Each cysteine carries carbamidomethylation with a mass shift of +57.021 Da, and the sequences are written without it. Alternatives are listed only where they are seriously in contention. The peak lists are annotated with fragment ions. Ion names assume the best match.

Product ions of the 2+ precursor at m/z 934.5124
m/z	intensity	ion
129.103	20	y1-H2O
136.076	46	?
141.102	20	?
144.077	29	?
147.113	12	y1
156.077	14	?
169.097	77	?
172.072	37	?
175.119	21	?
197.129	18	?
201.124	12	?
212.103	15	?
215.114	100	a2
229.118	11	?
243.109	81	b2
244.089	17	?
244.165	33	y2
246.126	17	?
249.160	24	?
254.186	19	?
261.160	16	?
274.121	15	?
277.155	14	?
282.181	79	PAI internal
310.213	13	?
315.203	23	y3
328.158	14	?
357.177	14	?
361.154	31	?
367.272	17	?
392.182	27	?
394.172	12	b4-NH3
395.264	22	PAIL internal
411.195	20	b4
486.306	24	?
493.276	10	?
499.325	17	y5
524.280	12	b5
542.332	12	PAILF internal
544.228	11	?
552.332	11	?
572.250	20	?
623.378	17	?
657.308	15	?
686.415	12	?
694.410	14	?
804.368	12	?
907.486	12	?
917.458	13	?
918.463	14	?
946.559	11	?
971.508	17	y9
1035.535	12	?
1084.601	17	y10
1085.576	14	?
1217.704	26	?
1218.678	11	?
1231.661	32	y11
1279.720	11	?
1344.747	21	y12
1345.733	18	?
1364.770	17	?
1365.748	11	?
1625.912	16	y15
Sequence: NQPAILFIDEIDAIAPK (prob. 0.99)
PTMs: none
Chemical formula: C86H138N20O26
Monoisotopic mass: 1867.0091 Da
Precursor error: +0.6 ppm
Matched intensity: 39%
Bond coverage: 10 of 16
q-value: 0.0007
Protein: Transitional endoplasmic reticulum ATPase homolog 1 (cdc-48.1, P54811)
Location: 302-318
Precursor neutral mass: 1867.010 Da
Stretches of unproven order: N1-Q2, P3-A4, D9-D12, A13-I14

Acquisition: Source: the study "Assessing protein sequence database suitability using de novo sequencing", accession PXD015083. Sample conditions: organism: Leucoraja erinacea (little skate); material: ampullae of Lorenzini hydrogel; extract: tryptic digest, MCX solid phase extraction. The peptides come from proteins digested with trypsin. MS2 fragmentation method: HCD.